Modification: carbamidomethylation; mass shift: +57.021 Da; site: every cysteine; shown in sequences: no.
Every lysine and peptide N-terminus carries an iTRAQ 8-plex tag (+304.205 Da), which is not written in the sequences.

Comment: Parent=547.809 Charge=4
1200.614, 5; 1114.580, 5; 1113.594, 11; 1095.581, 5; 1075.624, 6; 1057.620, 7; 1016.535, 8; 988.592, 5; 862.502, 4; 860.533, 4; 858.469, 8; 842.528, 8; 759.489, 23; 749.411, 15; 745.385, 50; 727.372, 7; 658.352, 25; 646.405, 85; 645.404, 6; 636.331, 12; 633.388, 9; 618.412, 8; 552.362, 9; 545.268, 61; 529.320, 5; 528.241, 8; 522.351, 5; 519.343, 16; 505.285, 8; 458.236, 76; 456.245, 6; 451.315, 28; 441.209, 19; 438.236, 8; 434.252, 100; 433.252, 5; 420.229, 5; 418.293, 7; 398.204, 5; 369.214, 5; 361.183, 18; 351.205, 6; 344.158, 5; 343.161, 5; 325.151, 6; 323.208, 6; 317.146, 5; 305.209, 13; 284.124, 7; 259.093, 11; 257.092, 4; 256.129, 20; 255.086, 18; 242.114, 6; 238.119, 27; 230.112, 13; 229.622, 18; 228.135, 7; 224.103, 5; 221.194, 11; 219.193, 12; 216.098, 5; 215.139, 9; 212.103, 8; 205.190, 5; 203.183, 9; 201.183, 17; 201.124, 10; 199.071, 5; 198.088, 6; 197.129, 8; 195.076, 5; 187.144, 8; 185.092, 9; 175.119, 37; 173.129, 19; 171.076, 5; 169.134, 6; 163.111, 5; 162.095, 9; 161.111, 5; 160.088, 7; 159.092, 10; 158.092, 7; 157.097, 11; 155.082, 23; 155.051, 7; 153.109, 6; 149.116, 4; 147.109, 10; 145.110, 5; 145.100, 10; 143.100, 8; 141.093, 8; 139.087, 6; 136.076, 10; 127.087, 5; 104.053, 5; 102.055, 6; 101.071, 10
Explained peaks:
y1 +R 175.119
y3 +GE 361.183
y4 +P 458.236
y4(2+) 229.622
y5 +S 545.268
y6 +L 658.352
y7 +S 745.385
y8 +L 858.469
y10 +GT 1016.535
y11 +P 1113.594
y12 +S 1200.614
b1 +E 434.252
b3 +IV 646.405
b4 +L 759.489
b5 +T 860.533
b6 +Q 988.592
b7 +S 1075.624
y1-17 158.092
y3-17 344.158
y4-17 441.209
y5-17 528.241
y7-18 727.372
y11-18 1095.581
b2-18 529.320
b5-18 842.528
b7-18 1057.620
a2 519.343
a3 618.412
internal PG-28 127.087
internal PG 155.082
internal SP-28 157.097
internal LS-28 173.129
internal SP 185.092
internal LT-28 187.144
internal LT-18 197.129
internal QS-18 198.088
internal LS 201.124
internal TQ-18 212.103
internal LT 215.139
internal QS 216.098
internal SPG-18 224.103
internal TQ 230.112
internal PGT-18 238.119
internal SPG 242.114
internal PGT 256.129
internal PGE 284.124
internal TQS 317.146
internal SPGT 343.161
internal PGTL 369.214
internal PGTLS 456.245
immonium Q 101.071
immonium E 102.055
Hits:
* EIVLTQSPGTLSLSPGER (99%)
Modifications: only the fixed ones | Theoretical neutral mass: 2187.2054 Da | Matched intensity: 69% | From protein: Immunoglobulin kappa variable 3-20 (IGKV3-20, P01619) | Measured neutral mass: 2187.207 Da | Order not fixed by the main ion series: I2-V3, G9-T10, G16-E17

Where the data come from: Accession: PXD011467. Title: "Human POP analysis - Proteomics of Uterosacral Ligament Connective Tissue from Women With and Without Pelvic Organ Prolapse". Material from Homo sapiens was analysed. Sample conditions: material: uterosacral ligament connective tissue. Proteolysis was carried out with trypsin. For these measurements the instrument was Q Exactive.